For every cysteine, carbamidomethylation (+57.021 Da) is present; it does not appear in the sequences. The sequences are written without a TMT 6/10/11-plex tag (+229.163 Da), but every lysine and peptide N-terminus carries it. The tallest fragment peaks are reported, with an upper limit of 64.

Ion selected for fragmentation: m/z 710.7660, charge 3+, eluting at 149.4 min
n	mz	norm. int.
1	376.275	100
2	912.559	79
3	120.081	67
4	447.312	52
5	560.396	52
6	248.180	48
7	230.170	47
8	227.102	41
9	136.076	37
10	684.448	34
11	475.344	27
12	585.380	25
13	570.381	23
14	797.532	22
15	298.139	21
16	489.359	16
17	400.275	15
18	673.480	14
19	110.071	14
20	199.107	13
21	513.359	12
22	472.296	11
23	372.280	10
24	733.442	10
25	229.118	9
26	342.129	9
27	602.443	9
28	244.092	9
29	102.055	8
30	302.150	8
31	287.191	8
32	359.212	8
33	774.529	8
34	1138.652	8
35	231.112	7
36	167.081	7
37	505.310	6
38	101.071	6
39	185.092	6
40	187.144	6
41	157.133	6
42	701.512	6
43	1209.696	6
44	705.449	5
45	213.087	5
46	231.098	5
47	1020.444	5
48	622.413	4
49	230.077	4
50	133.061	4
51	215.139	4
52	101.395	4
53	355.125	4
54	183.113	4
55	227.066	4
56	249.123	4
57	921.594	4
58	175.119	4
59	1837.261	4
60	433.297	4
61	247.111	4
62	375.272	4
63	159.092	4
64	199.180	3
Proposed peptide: ELLVLDPEAFTILAK
Probability: 99%
Modified residues: only the fixed ones
Calculated monoisotopic mass: 2129.2753 Da
Explained intensity: 66%
Bond coverage: 13 of 14
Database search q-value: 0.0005
Species: Mus musculus
Residues the ladder does not order: P7-E8
Peak annotations: 376.275 y1, 447.312 y2, 560.396 y3, 673.480 y4, 774.529 y5, 921.594 y6, 359.212 b1, 472.296 b2, 585.380 b3, 684.448 b4, 797.532 b5, 912.559 b6, 1138.652 b8, 1209.696 b9, 185.092 internal DP-CO, 187.144 internal TI-CO, 199.107 internal PE-CO, 213.087 internal DP, 215.139 internal TI, 227.102 internal PE, 229.118 internal LD, 231.112 internal FT-H2O, 249.123 internal FT, 298.139 internal PEA, 342.129 internal DPE, 102.055 E immonium, 120.081 F immonium, 230.170 intact tag

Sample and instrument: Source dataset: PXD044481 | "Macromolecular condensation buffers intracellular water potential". Organism: Mus musculus. Recorded for this sample: material: primary lung fibroblasts; tmt channels: control, hypoosmotic, hyperosmotic, low temperature, high temperature (duplicates) mixed in one run. Proteolysis was carried out with trypsin. The mass spectrometer used was Q Exactive, with HCD as the fragmentation method.